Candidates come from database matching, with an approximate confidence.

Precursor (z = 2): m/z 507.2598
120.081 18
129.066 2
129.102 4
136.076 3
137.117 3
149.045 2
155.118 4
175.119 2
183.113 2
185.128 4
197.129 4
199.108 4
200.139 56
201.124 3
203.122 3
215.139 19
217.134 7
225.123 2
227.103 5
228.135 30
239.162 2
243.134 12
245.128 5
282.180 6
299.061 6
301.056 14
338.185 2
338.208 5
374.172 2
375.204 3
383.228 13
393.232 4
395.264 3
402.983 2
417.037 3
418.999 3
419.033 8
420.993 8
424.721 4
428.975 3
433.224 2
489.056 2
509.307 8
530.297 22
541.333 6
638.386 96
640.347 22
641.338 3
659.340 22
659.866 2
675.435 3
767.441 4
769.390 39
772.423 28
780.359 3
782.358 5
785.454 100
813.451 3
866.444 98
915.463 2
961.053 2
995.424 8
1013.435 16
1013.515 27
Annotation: 185.128: y1 | 282.180: y2 | 395.264: y3 | 509.307: y4 | 640.347: y5 | 769.390: y6 | 866.444: y7 | 245.128: b2 | 374.172: b3 | 424.721: y7-H2O++ | 217.134: a2 | 1013.515: p | 120.081: imm F
Call: FPEMNIPR[+10.0083] (almost certain, 99%)
Calculated mass: 1012.5040 Da
Intensity explained: 30%
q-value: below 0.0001
Source protein: B-cell receptor CD22 (CD22, P20273)
Protein positions: 767-774
Species: Homo sapiens
Precursor neutral mass: 1012.505 Da
Residues whose order the peaks leave open: none

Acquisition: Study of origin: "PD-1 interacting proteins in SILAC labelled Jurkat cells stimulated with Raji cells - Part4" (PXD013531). The material is from Homo sapiens. Recorded for this sample: strain: Jurkat T cells with heavy-labelled Raji B cells; material: PD-1-OST affinity-purified complexes from cell lysate; extract: Strep-Tactin affinity purification. Digestion of the proteins employed trypsin. The peptides were measured on Orbitrap Fusion Lumos. Where isotope peaks gave a fragment's charge, it was converted to its singly charged m/z.